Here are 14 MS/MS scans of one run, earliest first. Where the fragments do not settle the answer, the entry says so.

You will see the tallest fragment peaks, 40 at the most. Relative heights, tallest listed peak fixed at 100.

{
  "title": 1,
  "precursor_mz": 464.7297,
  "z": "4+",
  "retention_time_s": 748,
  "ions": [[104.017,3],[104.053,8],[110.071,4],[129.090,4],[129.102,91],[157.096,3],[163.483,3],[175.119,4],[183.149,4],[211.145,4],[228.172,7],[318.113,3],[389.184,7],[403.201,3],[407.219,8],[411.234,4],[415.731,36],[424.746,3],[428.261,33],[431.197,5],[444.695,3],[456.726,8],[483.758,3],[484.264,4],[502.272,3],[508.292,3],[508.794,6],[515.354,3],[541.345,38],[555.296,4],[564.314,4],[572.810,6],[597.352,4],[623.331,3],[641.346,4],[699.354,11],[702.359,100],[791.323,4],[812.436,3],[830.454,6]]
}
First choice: GVCQHHDLGPLGSAAHTR
Assignment confidence: good, 90%
Precursor mass error: -0.6 ppm
Residues whose order the peaks leave open: G1-V2, C3-L8, G9-P10, G12-S13, A15-T17
Ion assignments: 110.071 Imm-H, 129.102 a2, 157.096 b2, 175.119 y1, 483.758 y10²⁺, 484.264 y4, 555.296 y5, 699.354 y7, 812.436 y8

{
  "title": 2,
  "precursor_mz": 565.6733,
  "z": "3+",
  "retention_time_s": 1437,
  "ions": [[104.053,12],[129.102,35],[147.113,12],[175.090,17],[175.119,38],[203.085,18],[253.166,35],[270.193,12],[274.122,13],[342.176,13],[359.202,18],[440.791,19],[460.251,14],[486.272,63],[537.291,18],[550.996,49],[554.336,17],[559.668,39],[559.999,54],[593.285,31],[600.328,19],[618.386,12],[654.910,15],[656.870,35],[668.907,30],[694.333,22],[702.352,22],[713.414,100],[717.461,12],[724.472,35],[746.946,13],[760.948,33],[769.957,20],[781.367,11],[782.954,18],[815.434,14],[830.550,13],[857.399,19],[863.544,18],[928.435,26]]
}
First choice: LRLLIDRINQTPSR
Assignment confidence: firm, 99%
Precursor mass error: +1.7 ppm
Residues whose order the peaks leave open: L1-R2, I5-D6, N9-Q10, P12-S13
Ion assignments: 175.119 y1, 253.166 b2-NH3, 270.193 b2, 342.176 y3-NH3, 359.202 y3, 440.791 b7²⁺, 460.251 y4, 486.272 y8²⁺, 559.668 precursor-H2O³⁺, 559.999 precursor-NH3³⁺, 600.328 y10²⁺, 618.386 b10²⁺, 656.870 y11²⁺, 668.907 b11²⁺, 702.352 y6, 713.414 y12²⁺, 724.472 b6, 760.948 b13²⁺, 782.954 y13-NH3²⁺, 815.434 y7, 863.544 b7-NH3

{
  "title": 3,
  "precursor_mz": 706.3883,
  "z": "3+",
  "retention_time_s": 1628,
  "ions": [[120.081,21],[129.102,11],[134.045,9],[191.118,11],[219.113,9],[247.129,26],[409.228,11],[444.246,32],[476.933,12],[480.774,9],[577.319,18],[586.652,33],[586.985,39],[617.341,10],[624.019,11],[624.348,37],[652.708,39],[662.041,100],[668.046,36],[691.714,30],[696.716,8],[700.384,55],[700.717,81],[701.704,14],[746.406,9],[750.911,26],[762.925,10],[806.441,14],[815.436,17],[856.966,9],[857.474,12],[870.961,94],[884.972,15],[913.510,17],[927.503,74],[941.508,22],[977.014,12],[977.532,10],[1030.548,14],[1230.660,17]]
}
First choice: FAIREGGRTVGAGRISEILD
Assignment confidence: good, 90%
Precursor mass error: +2.0 ppm
Residues whose order the peaks leave open: F1-A2, I3-R4, G6-R8, T9-V10, G11-I18
Ion assignments: 120.081 Imm-F, 134.045 y1, 191.118 a2, 219.113 b2, 247.129 y2, 444.246 b8²⁺, 617.341 b5, 700.384 precursor-H2O³⁺, 700.717 precursor-NH3³⁺, 750.911 y15²⁺, 762.925 b15-NH3²⁺, 806.441 b16-NH3²⁺, 815.436 y16²⁺, 870.961 b17-NH3²⁺, 884.972 y17-NH3²⁺, 927.503 b18-NH3²⁺, 941.508 y18-NH3²⁺, 1030.548 y10, 1230.660 y12

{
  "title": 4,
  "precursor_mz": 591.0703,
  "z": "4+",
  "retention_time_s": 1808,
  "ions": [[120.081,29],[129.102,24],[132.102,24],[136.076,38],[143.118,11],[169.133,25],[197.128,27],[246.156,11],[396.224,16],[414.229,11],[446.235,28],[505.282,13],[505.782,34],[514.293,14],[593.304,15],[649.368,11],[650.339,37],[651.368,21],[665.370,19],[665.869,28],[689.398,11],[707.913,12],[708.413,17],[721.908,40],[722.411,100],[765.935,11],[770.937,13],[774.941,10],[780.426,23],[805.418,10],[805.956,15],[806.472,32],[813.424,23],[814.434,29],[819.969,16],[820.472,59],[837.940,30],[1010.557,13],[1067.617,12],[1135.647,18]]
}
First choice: EGKVPLQTLRTPIDYGFAEAR
Assignment confidence: good, 90%
Precursor mass error: +1.4 ppm
Residues whose order the peaks leave open: E1-Q7, T8-D14, Y15-G16, A18-E19, A20-R21
Ion assignments: 120.081 Imm-F, 136.076 Imm-Y, 246.156 y2, 396.224 b4-H2O, 446.235 y4, 593.304 y5, 765.935 b14-H2O²⁺, 774.941 b14²⁺, 805.418 y14²⁺

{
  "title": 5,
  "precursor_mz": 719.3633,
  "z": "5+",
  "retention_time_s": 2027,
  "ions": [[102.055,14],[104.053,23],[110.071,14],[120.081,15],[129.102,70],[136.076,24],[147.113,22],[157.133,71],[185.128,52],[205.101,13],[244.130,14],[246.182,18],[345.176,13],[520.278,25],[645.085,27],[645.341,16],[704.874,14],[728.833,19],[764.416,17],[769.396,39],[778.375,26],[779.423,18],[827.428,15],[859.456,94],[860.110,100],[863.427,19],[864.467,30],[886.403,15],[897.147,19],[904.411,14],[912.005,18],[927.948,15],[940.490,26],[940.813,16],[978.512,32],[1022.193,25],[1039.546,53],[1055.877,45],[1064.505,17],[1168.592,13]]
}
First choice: LASGVTMDELPYWRKGSLEKYEPYGDYVVVK
Assignment confidence: good, 90%
Precursor mass error: -4.4 ppm
Residues whose order the peaks leave open: L1-A2, S3-V5, D8-E9, P11-Y21, P23-Y24, G25-V29
Ion assignments: 102.055 Imm-E, 104.053 Imm-M, 129.102 y1-H2O, 136.076 Imm-Y, 147.113 y1, 157.133 a2, 185.128 b2, 244.130 internal SGV, 246.182 y2, 345.176 internal SGVT, 520.278 y9²⁺, 779.423 y7, 859.456 y21³⁺, 886.403 b9-H2O, 897.147 y22³⁺, 904.411 b9, 978.512 y24³⁺, 1022.193 y25³⁺, 1039.546 y9, 1055.877 y26³⁺, 1168.592 y10

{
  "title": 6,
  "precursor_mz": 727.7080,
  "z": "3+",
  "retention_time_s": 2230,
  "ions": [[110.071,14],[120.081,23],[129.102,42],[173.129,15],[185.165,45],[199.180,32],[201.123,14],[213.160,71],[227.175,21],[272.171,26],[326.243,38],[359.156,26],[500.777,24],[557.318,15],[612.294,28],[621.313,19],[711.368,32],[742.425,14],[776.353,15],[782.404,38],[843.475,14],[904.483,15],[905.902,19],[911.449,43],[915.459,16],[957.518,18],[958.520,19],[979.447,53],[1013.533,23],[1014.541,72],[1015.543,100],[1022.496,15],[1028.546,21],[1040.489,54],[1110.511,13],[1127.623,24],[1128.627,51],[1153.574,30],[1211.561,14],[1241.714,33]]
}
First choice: KDDPKMTVLLEEAVNSYTK
Assignment confidence: good, 90%
Precursor mass error: -0.6 ppm
Residues whose order the peaks leave open: K1-D3, P4-V8, N15-K19
Ion assignments: 129.102 y1-H2O, 326.243 internal VLL, 359.156 b3, 612.294 y5, 711.368 y6, 782.404 y7, 911.449 y8, 915.459 b8, 1028.546 b9, 1040.489 y9, 1153.574 y10

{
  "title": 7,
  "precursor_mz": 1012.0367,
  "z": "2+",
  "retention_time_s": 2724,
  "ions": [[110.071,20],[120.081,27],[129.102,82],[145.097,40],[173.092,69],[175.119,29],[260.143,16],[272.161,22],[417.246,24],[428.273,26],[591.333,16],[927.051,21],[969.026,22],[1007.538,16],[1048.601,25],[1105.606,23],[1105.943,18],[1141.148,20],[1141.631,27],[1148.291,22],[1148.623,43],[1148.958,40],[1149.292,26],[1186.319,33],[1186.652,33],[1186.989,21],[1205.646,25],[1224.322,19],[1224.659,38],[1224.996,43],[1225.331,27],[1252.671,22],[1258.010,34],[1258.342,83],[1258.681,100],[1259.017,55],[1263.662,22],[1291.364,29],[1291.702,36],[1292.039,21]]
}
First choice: FAMKLDDLDDVMKILQK
Assignment confidence: tentative, 60%
Ion assignments: 120.081 Imm-F, 129.102 y1-H2O, 591.333 b5

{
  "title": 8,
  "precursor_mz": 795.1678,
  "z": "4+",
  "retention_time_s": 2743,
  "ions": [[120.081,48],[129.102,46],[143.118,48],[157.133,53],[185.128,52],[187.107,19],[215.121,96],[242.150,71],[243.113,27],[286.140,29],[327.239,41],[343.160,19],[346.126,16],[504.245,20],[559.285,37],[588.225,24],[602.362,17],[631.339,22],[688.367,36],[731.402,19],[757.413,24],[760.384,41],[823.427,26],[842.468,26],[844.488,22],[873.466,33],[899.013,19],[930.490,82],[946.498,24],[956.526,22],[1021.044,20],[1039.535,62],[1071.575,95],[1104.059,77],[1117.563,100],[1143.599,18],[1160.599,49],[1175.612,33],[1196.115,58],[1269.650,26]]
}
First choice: IAGIGDLFAIEGEFVTGKEIPSGHINTTYK
Assignment confidence: good, 90%
Precursor mass error: +0.9 ppm
Residues whose order the peaks leave open: I1-A2, I4-L7, G12-E13, F14-V15, T16-I20, P21-K30
Ion assignments: 120.081 Imm-F, 129.102 y1-H2O, 157.133 a2, 185.128 b2, 242.150 b3, 286.140 internal IGD, 343.160 internal GIGD, 559.285 y10²⁺, 631.339 y17³⁺, 823.427 y15²⁺, 946.498 y17²⁺, 1039.535 y19²⁺, 1104.059 y20²⁺, 1117.563 y10, 1160.599 y21²⁺, 1196.115 y22²⁺, 1269.650 y23²⁺

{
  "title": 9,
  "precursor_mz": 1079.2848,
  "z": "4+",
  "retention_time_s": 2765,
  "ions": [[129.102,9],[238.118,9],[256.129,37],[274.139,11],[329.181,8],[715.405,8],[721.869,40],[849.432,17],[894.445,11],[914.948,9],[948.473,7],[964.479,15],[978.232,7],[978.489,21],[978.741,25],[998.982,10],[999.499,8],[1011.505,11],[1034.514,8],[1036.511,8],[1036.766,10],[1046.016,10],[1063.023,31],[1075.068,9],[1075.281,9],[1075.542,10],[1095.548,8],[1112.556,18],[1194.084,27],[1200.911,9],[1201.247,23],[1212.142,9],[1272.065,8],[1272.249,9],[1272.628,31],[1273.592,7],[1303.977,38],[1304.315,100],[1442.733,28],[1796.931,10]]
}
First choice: ATTMPLVFQSRDWTHGVYVGATMGSEMTAAAFGNIGQVRR
Assignment confidence: good, 90%
Precursor mass error: +3.9 ppm
Residues whose order the peaks leave open: A1-T3, P5-V7, F8-G16, M23-R40
Ion assignments: 256.129 b3-H2O, 274.139 b3, 329.181 internal VGAT, 914.948 b16²⁺, 948.473 y18²⁺, 964.479 b17²⁺, 998.982 y19²⁺, 1034.514 y20²⁺, 1046.016 b18²⁺, 1063.023 y21²⁺, 1095.548 b19²⁺, 1112.556 y22²⁺, 1194.084 y23²⁺, 1200.911 y33³⁺, 1201.247 y33³⁺+i, 1303.977 y36³⁺, 1304.315 y36³⁺+i

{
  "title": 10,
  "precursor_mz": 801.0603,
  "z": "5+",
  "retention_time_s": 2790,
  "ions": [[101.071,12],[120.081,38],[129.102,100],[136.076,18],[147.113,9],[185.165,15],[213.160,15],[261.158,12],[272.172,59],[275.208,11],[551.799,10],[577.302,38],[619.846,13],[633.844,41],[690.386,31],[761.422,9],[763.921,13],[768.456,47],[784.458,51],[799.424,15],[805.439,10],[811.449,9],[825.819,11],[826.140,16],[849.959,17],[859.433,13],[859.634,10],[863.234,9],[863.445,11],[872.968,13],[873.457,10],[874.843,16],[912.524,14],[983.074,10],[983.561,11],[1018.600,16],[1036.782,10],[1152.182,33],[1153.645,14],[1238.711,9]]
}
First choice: SDKPGRVAVNEILFATPAVAAIIREGATQKIPDVIVGGK
Assignment confidence: good, 90%
Precursor mass error: +4.4 ppm
Residues whose order the peaks leave open: S1-A8, V9-E11, P17-V19, A21-I31, P32-V36
Ion assignments: 101.071 Imm-Q, 120.081 Imm-F, 129.102 y1-H2O, 147.113 y1, 185.165 internal VI-CO, 213.160 internal VI, 261.158 y3, 577.302 b11²⁺, 633.844 b12²⁺, 690.386 b13²⁺, 763.921 b14²⁺, 768.456 y23³⁺, 784.458 y8, 799.424 b15²⁺, 811.449 b8, 825.819 y25³⁺, 849.959 b16²⁺, 874.843 y26³⁺, 912.524 y27³⁺, 983.074 y19²⁺, 1018.600 y20²⁺, 1152.182 y23²⁺

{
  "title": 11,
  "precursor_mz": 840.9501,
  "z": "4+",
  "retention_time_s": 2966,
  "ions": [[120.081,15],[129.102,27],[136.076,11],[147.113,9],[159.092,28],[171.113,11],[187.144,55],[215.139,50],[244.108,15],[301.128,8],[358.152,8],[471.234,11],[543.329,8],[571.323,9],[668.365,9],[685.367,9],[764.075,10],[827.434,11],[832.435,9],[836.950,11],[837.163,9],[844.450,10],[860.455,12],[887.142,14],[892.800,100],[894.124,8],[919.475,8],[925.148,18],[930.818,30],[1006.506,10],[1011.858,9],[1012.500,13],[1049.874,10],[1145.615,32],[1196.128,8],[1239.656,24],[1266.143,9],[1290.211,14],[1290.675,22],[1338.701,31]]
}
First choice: TLLGWNPTSTPFEELVRIMVRHDMKYVK
Assignment confidence: good, 90%
Precursor mass error: +5.7 ppm
Residues whose order the peaks leave open: T1-L2, G4-W5, P11-V27
Ion assignments: 120.081 Imm-F, 129.102 y1-H2O, 136.076 Imm-Y, 147.113 y1, 159.092 Imm-W, 171.113 internal LG, 187.144 a2, 215.139 b2, 244.108 internal GW, 301.128 internal WN, 358.152 internal GWN, 471.234 internal LGWN, 543.329 a5, 571.323 b5, 685.367 b6, 764.075 y18³⁺, 860.455 y21³⁺, 892.800 y22³⁺, 930.818 y23³⁺, 1011.858 y25³⁺, 1145.615 y18²⁺, 1196.128 y19²⁺, 1239.656 y20²⁺, 1338.701 y22²⁺

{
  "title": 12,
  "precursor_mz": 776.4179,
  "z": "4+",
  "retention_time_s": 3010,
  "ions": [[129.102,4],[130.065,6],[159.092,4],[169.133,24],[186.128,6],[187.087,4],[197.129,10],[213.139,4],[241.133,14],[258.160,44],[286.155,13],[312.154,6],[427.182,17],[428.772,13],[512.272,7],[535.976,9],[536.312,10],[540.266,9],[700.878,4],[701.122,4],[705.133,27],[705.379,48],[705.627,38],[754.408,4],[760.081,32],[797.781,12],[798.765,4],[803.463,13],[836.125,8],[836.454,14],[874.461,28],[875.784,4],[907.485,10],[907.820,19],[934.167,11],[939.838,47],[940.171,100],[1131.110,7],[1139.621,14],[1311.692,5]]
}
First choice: WVPVDDLPELAFDHRDIIDLALERVR
Assignment confidence: good, 90%
Precursor mass error: +4.1 ppm
Residues whose order the peaks leave open: W1-V2, P8-D13, H14-D19, L20-R26
Ion assignments: 159.092 Imm-W, 258.160 a2, 286.155 b2, 312.154 internal PVD, 427.182 internal PVDD, 428.772 y7²⁺, 535.976 y13³⁺, 536.312 y13³⁺+i, 540.266 internal PVDDL, 705.133 y24⁴⁺, 705.379 y24⁴⁺+i, 705.627 y24⁴⁺+2i, 760.081 y19³⁺, 797.781 y20³⁺, 803.463 y13²⁺, 836.125 y21³⁺, 836.454 y21³⁺+i, 874.461 y22³⁺, 907.485 y23³⁺, 907.820 y23³⁺+i, 939.838 y24³⁺, 940.171 y24³⁺+i, 1131.110 y19-NH3²⁺, 1139.621 y19²⁺

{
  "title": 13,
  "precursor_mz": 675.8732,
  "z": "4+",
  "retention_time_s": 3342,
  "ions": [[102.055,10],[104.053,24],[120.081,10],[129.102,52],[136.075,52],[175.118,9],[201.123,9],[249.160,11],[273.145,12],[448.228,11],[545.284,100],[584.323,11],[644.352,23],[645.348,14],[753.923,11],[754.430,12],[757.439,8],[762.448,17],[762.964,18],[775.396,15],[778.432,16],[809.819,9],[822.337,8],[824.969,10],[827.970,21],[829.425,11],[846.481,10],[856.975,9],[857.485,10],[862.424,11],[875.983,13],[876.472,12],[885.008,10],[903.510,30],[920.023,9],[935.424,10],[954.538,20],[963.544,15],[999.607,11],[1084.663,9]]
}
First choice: IKASANLAAALERLTMLASMVPSWR
Assignment confidence: good, 90%
Precursor mass error: +0.8 ppm
Residues whose order the peaks leave open: I1-T15, L17-A18, S23-W24
Ion assignments: 102.055 Imm-E, 104.053 Imm-M, 175.118 y1, 273.145 y4²⁺, 448.228 y3, 545.284 y4, 644.352 y5, 762.448 b15²⁺, 775.396 y6, 827.970 b16²⁺, 862.424 y7, 920.023 b18²⁺, 954.538 b19-H2O²⁺, 963.544 b19²⁺

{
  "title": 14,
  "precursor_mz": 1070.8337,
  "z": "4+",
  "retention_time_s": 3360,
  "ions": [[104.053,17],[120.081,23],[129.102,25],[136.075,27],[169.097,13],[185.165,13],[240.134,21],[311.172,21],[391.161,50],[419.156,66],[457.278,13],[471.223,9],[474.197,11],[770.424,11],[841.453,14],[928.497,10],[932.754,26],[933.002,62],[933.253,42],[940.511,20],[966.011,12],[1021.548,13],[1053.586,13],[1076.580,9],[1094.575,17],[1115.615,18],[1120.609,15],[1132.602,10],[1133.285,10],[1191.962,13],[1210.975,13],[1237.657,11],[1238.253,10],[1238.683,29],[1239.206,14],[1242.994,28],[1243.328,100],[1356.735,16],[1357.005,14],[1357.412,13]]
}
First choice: LVDNGDFLEVHKDFAKNVVVGFGRICGVVVGIIANQPNVK
Assignment confidence: tentative, 60%
Ion assignments: 120.081 Imm-F, 129.102 y1-H2O, 185.165 a2, 457.278 y4, 770.424 y7, 1021.548 b18²⁺, 1076.580 b30³⁺, 1120.609 b20²⁺, 1133.285 b32³⁺, 1356.735 y38³⁺

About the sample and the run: Sample source (organism): Akkermansia muciniphila ATCC BAA-835. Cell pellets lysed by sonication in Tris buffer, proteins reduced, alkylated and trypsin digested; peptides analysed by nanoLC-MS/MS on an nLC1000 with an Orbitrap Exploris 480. Sample conditions: strain: MucT (ATCC BAA-835); material: cells; medium: basal medium; treatment: vehicle control; time: 21 h. The peptides result from digestion with trypsin. Fragmentation was carried out by HCD, with Orbitrap Exploris 480 as the instrument.